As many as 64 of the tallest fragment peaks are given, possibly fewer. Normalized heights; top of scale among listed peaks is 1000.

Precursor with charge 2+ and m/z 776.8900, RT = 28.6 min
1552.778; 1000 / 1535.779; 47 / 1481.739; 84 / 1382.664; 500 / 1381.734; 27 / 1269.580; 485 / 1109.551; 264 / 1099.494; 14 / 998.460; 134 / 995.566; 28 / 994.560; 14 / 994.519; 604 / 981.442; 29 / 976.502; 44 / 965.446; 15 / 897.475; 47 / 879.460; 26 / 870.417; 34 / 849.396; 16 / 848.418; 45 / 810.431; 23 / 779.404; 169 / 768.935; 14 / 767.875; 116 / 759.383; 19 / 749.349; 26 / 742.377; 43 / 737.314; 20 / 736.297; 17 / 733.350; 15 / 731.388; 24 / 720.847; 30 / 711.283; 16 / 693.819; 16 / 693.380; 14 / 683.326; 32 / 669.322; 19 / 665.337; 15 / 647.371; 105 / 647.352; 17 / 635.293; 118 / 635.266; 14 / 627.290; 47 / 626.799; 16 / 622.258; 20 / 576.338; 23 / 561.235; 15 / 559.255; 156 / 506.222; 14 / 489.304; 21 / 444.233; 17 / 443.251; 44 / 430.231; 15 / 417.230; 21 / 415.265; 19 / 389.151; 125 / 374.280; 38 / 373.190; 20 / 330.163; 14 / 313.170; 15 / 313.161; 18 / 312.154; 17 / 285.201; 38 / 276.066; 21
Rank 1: AVIC[Carbamidomethyl]DPSYASDKVK
Match probability: 99%
Mods: carbamidomethylation on C4 | Precursor mass error: +3.3 ppm | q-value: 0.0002 | Measured neutral mass: 1551.765 Da
Marked peaks: internal C[Carbamidomethyl]D = 276.07, internal VIC[Carbamidomethyl] = 373.19, y3 = 374.28, internal IC[Carbamidomethyl]D = 389.15, internal SDKV = 430.23, b4 = 444.23, y4 = 489.30, internal PSYAS = 506.22, b5 = 559.26, y5 = 576.34, y11(2+) = 635.29, y6 = 647.37, y12-NH3(2+) = 683.33, p-H2O(2+) = 767.88, y7 = 810.43, y8-H2O = 879.46, y8 = 897.48, y9-H2O = 976.50, y9 = 994.52, y10 = 1109.55, y11 = 1269.58, y12 = 1382.66, y13 = 1481.74, p = 1552.78

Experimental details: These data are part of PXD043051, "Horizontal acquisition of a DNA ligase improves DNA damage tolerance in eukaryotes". The sample comes from Adineta vaga. Conditions of this sample: material: whole animal soluble protein extract. Cleaved with trypsin. MS/MS acquired on timsTOF Pro.